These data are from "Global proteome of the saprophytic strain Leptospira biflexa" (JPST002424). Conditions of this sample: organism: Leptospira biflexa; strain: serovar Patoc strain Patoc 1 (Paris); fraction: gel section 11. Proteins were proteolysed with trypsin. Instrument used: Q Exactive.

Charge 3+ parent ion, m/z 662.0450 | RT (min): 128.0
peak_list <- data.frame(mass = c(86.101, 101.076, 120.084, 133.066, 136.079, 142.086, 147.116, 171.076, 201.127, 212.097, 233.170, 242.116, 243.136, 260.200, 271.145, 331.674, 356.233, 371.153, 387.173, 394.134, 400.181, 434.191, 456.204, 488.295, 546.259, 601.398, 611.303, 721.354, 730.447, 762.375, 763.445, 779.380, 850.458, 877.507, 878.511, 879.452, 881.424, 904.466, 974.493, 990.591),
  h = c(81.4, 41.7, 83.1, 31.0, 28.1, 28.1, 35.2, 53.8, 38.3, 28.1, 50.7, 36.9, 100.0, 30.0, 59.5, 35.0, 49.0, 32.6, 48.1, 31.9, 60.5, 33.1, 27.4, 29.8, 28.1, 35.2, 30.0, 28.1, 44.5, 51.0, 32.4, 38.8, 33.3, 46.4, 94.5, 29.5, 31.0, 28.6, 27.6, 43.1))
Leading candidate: VGNIPPDSTLIFEVELLK
Confidence in the match: strong, 90%
PTMs: none; Theoretical neutral mass: 1983.0928 Da; Share of listed intensity explained: 29%; Cleavages seen: 8 of 17; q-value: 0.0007; Neutral mass: 1983.113 Da; Order not fixed by the main ion series: V1-N3, I4-T9, V14-L16
Fragment assignments: 120.08 F immonium, 147.12 y1, 260.20 y2, 271.15 b3, 601.40 y5, 611.30 internal PPDSTL, 730.45 y6, 762.38 b8-H2O, 877.51 y7, 881.42 b9, 990.59 y8